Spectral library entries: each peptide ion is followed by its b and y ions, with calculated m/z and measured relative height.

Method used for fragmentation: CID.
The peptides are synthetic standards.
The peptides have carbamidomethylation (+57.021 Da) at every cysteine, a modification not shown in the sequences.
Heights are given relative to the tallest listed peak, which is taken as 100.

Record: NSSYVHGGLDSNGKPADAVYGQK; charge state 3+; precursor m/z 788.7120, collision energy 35
332.193	2	y3
452.178	2	b4
474.743	6	y9++
495.256	6	y4
538.790	2	y10++
551.246	3	b5
567.301	3	y11++
594.325	2	y5
616.271	2	b12++
624.323	3	y12++
644.781	3	b13++
665.362	12	y6
667.839	17	y13++
688.305	11	b6
708.829	6	b14++
725.352	6	y14++
745.326	11	b7
757.355	3	b15++
780.389	8	y7
781.894	2	y15++
802.348	2	b8
810.405	6	y16++
838.916	40	y17++
850.387	11	b17++
851.426	5	y8
907.445	57	y18++
915.432	4	b9
935.440	6	b19++
948.479	100	y9
956.979	28	y19++
1016.972	3	b20++
1030.459	17	b10
1038.511	17	y20++
1045.482	2	b21++
1082.027	15	y21++
1109.512	6	b22++
1117.491	3	b11
1125.543	1	y22++
1133.595	2	y11
1231.534	5	b12
1288.555	7	b13
1334.670	1	y13
1416.650	2	b14

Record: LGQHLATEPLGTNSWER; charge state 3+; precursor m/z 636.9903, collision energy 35
304.162	2	y2
396.685	1	y6++
425.196	2	y7++
425.725	11	b8++
474.251	19	b9++
490.241	5	y3
530.265	100	y9++
549.314	2	b5
559.304	10	b11++
577.273	9	y4
594.786	3	y10++
609.828	7	b12++
620.352	5	b6
666.849	9	b13++
680.828	2	y12++
691.316	11	y5
710.365	7	b14++
721.399	5	b7
737.370	2	y13++
792.363	10	y6
803.405	3	b15++
849.385	35	y7
850.442	67	b8
867.926	8	b16++
962.469	3	y8
1059.522	6	y9
1060.579	11	b10
1117.600	2	b11

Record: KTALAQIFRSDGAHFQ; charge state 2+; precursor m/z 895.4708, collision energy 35
294.145	3	y2
414.271	5	b4
431.204	12	y3
485.308	4	b5
502.241	2	y4
559.262	17	y5
613.367	2	b6
653.320	1	y11++
674.289	3	y6
680.373	2	b13++
688.839	2	y12++
726.451	13	b7
745.381	4	y13++
748.902	78	b14++
761.321	9	y7
780.900	11	y14++
822.436	100	b15++
831.423	32	y15++
873.519	16	b8
917.422	10	y8
1029.620	10	b9
1064.491	24	y9
1116.652	3	b10
1177.575	11	y10
1231.679	48	b11
1288.701	10	b12
1305.633	10	y11
1359.738	22	b13
1376.671	10	y12
1496.797	5	b14
1560.792	2	y14
1643.865	2	b15

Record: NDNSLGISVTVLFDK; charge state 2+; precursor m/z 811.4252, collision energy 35
230.077	1	b2
262.140	6	y2
344.120	3	b3
409.208	14	y3
411.242	3	y7++
431.152	7	b4
454.758	1	y8++
511.300	2	y9++
522.292	27	y4
544.236	9	b5
596.353	2	y11++
601.258	6	b6
621.361	14	y5
639.869	6	y12++
696.890	13	y13++
714.342	14	b7
722.408	29	y6
754.404	11	y14++
801.374	43	b8
821.477	16	y7
900.442	3	b9
908.509	100	y8
1001.490	5	b10
1021.593	20	y9
1078.614	93	y10
1100.558	7	b11
1191.698	21	y11
1213.642	10	b12
1278.730	11	y12
1360.711	8	b13
1392.773	4	y13
1475.738	5	b14

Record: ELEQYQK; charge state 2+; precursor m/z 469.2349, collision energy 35
147.113	19	y1
243.134	9	b2
275.171	13	y2
348.172	12	y5++
372.177	10	b3
404.714	19	y6++
438.235	100	y3
500.235	6	b4
566.293	36	y4
663.298	9	b5
695.336	14	y5
791.357	16	b6
808.420	10	y6